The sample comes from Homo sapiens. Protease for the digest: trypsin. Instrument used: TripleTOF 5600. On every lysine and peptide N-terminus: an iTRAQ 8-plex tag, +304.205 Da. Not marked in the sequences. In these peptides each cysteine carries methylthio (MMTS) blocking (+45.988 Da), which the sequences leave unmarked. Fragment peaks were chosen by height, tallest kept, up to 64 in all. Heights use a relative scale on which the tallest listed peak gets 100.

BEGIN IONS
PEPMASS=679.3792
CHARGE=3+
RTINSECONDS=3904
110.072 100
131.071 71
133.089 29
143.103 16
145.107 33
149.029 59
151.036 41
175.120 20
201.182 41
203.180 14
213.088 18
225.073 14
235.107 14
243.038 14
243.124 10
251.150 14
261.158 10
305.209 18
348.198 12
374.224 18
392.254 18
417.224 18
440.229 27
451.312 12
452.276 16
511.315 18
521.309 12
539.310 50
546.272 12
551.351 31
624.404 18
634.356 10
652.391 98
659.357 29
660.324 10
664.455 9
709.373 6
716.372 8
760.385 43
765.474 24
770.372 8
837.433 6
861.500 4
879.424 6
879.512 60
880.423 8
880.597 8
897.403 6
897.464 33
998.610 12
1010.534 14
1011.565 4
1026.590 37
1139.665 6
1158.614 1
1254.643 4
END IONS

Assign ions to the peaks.
imm H = 110.072, b3 = 652.391, b5 = 879.512, b2 = 539.310, y6 = 760.385, b6 = 1026.590, y7 = 897.464, y5 = 659.357, y7-H2O(2+) = 440.229, b4 = 765.474, y1 = 175.120, cleaved tag = 305.209, y3 = 417.224, a2 = 511.315, a3 = 624.404, IH internal = 251.150, y8 = 1010.534, b2-H2O = 521.309, y4 = 546.272, FL internal = 261.158, y7-NH3 = 880.423, b7 = 1139.665, b5-H2O = 861.500, y10-NH3 = 1254.643

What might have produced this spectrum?
SFLINFIHTLENQR (prob. 0.99)

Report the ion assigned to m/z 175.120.
For m/z 175.120, the assignment is y1: the last residue (R), charge 1+.

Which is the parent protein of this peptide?
Plexin-B2 (PLXNB2, O15031), residues 1327 to 1340.

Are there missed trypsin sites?
None present.

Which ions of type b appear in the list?
b2, b3, b4, b5, b6 and b7.